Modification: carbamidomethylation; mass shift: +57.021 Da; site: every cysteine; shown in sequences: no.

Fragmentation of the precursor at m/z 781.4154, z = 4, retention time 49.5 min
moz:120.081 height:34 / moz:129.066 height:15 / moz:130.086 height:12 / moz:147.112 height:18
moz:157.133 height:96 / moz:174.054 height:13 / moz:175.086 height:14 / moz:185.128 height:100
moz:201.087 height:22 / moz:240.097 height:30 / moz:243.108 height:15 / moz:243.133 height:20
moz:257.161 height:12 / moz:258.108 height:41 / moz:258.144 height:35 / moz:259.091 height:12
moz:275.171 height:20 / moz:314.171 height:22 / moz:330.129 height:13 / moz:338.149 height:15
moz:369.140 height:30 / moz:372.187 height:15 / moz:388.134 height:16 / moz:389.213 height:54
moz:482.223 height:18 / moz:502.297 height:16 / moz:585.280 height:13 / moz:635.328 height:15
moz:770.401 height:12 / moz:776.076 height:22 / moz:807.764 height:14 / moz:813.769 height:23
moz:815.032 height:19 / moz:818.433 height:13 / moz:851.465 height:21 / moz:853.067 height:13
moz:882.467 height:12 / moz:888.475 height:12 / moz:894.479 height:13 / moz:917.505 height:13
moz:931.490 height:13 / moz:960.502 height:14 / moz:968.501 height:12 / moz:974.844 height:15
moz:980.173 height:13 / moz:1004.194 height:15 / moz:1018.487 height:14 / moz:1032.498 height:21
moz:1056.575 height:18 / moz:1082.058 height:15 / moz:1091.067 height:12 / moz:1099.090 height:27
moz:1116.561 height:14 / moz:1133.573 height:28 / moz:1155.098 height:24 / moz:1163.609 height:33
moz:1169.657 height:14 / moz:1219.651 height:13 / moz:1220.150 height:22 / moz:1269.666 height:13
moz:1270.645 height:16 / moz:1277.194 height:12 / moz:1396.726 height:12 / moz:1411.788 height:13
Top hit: LAEQELIETSERVQLLHSQ[+0.9840]NTSLINQK
Confidence: 0.75
Alternative assignments: LAEQELIETSERVQ[+0.9840]LLHSQNTSLINQK (confidence 0.15)
Measured neutral mass: 3121.632 Da
Labelled peaks for the leading candidate: [(147.112, "y1"), (275.171, "y2"), (389.213, "y3"), (502.297, "y4"), (917.505, "y8"), (1133.573, "y10"), (1270.645, "y11"), (1099.090, "y19++"), (1163.609, "y20++"), (776.076, "y20+++"), (1220.150, "y21++"), (813.769, "y21+++"), (851.465, "y22+++"), (894.479, "y23+++"), (980.173, "y25+++"), (185.128, "b2"), (314.171, "b3"), (130.086, "y1-NH3"), (257.161, "y2-H2O"), (258.144, "y2-NH3"), (372.187, "y3-NH3"), (1116.561, "y10-NH3"), (1155.098, "y20-NH3++"), (1396.726, "y24-NH3++"), (157.133, "a2"), (201.087, "int AE"), (240.097, "int EQ-H2O"), (243.108, "int NQ"), (243.133, "int EL"), (258.108, "int EQ")]

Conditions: The biological material was derived from Homo sapiens. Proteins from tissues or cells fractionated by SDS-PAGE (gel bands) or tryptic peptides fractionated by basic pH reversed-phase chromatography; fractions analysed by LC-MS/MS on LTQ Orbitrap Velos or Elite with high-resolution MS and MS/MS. The sample: clinical group: histologically normal; time: fetal; material: heart; extract: basic reversed-phase peptide fractionation; method: basic reversed-phase fractionation, LTQ Orbitrap Elite; fraction: 04. Proteins were proteolysed with trypsin. Ions fragmented via HCD.